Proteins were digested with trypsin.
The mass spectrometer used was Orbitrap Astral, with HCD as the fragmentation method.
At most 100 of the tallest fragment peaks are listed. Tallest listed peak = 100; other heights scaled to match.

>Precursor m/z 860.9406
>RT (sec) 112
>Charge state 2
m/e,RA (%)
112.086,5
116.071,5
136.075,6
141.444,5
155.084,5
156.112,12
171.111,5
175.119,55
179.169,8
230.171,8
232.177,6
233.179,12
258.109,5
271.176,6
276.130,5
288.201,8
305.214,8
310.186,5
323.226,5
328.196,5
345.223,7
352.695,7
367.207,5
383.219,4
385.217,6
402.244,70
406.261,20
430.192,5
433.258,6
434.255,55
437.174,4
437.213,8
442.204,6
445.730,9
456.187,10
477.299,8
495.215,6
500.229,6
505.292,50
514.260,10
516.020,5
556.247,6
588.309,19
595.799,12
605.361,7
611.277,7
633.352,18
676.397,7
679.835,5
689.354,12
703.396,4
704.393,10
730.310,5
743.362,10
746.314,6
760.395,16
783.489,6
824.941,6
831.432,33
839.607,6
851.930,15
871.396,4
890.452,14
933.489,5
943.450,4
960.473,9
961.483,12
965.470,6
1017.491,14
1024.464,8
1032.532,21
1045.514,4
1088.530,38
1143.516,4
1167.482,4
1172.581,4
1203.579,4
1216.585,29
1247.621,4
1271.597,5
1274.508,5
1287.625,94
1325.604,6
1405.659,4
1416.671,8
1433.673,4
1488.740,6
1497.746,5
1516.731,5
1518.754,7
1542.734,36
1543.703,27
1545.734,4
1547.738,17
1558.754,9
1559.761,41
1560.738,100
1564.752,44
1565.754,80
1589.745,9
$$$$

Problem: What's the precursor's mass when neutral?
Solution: 1719.867 Da. Working: subtract the proton mass 1.00728 from the m/z, then multiply by 2.

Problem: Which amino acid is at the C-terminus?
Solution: Arginine, R.

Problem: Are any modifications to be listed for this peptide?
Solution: Yes, it bears a TMTpro tag on the N-terminus.

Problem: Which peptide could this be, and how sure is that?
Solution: (+304.21)-EAQAGEAATGEGGLR (confident, 99%)

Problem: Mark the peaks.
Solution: 112.086: immonium R-NH3 | 171.111: int(GL) | 175.119: y1 | 258.109: int(AGE) | 271.176: y2-NH3 | 288.201: y2 | 305.214: whole tag | 328.196: y3-NH3 | 345.223: y3 | 385.217: y4-NH3 | 402.244: y4 | 406.261: a1 | 434.255: b1 | 477.299: a2 | 505.292: b2 | 514.260: y5-NH3 | 588.309: y6 | 605.361: a3 | 633.352: b3 | 676.397: a4 | 689.354: y7 | 704.393: b4 | 743.362: y8-NH3 | 760.395: y8 | 831.432: y9 | 851.930: precursor-H2O++ | 890.452: b6 | 933.489: a7 | 943.450: y10-NH3 | 960.473: y10 | 961.483: b7 | 1017.491: y11 | 1032.532: b8 | 1088.530: y12 | 1172.581: b10-H2O | 1216.585: y13 | 1287.625: y14 | 1416.671: b13-NH3 | 1433.673: b13

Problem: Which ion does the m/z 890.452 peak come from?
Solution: The peak at m/z 890.452 comes from b6, that is, the first 6 residues (EAQAGE), charge 1+.